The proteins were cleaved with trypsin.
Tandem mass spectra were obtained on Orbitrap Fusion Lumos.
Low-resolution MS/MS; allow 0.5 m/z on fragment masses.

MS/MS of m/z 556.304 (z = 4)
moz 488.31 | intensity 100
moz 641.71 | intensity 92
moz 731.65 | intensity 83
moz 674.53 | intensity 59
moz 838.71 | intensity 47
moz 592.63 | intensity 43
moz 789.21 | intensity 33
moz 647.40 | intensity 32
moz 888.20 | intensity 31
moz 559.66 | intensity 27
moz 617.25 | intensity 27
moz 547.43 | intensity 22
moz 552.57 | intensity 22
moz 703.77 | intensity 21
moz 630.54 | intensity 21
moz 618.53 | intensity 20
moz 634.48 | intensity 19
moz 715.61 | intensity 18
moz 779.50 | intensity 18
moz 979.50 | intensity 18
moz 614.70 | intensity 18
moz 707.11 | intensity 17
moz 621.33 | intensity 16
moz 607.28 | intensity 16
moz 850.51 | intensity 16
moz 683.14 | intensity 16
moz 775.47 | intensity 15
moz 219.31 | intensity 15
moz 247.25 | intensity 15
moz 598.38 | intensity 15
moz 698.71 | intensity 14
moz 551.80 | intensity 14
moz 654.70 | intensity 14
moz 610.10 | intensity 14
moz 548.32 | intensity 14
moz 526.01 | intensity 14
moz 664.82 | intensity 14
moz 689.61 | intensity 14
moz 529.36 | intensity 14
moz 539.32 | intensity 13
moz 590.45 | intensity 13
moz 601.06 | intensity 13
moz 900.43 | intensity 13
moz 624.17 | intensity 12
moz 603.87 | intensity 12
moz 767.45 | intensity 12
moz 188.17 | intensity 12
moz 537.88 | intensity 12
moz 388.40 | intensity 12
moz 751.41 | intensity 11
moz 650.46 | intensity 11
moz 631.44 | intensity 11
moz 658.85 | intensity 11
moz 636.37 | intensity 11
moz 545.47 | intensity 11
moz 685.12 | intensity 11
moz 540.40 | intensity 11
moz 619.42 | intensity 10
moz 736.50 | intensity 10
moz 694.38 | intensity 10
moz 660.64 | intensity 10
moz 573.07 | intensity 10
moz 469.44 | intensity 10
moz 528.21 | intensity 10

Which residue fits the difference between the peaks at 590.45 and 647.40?
The peaks are 56.95 apart, matching glycine (G) with residue mass 57.02.

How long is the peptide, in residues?
Peptide length = 20 residues.

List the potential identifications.
NSVFVVDPKQSFVKGTVQSR - 0.99

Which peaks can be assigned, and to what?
{"590.45": "y5", "647.40": "y6", "775.47": "y7", "388.40": "y7++", "683.14": "y12++", "731.65": "y13++", "488.31": "y13+++", "789.21": "y14++", "838.71": "y15++", "888.20": "y16++", "641.71": "y17+++", "547.43": "b5", "529.36": "b5-H2O", "592.63": "y16+++ or b11-H2O++"}

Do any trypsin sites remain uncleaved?
2, after K9 and K14.

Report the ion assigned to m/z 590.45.
At m/z 590.45: y5, corresponding to the last 5 residues (TVQSR), charge 1+.

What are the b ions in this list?
b5.